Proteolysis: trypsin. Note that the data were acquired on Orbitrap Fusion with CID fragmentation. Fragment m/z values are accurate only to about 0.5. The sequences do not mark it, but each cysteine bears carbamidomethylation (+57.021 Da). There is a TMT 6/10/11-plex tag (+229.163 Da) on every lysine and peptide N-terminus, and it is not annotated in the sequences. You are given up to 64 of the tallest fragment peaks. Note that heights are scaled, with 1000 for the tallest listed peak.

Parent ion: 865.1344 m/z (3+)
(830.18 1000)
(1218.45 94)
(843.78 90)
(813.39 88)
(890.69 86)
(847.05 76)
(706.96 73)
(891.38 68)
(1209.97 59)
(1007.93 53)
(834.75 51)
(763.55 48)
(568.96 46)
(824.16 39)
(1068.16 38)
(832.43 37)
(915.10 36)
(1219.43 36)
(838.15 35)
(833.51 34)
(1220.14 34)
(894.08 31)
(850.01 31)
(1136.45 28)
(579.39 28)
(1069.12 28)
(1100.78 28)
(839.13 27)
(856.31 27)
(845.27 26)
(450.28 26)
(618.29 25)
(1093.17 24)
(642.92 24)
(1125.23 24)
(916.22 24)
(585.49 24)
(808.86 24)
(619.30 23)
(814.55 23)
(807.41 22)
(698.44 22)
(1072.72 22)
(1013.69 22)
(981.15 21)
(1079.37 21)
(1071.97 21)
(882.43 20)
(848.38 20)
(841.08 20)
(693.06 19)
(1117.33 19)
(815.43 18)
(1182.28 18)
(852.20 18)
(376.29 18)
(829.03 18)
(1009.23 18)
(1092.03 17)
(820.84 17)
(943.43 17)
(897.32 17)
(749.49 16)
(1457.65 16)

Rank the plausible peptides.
{"NLQLDKNQISCIEEGAFR": 0.99}

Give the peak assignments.
450.28: y4, 579.39: y5, 890.69: y13^2+, 585.49: b3, 698.44: b4, 813.39: b5, 642.92: b7^2+, 763.55: b9^2+, 1007.93: b13^2+, 1072.72: b14^2+, 1136.45: b16^2+, 814.55: b5 iso1

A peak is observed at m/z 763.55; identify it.
m/z 763.55, ion b9^2+, the first 9 residues (NLQLDKNQI), charge 2+.

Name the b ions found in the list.
b3, b4, b5, b7, b9, b13, b14 and b16.

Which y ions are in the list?
y4, y5 and y13.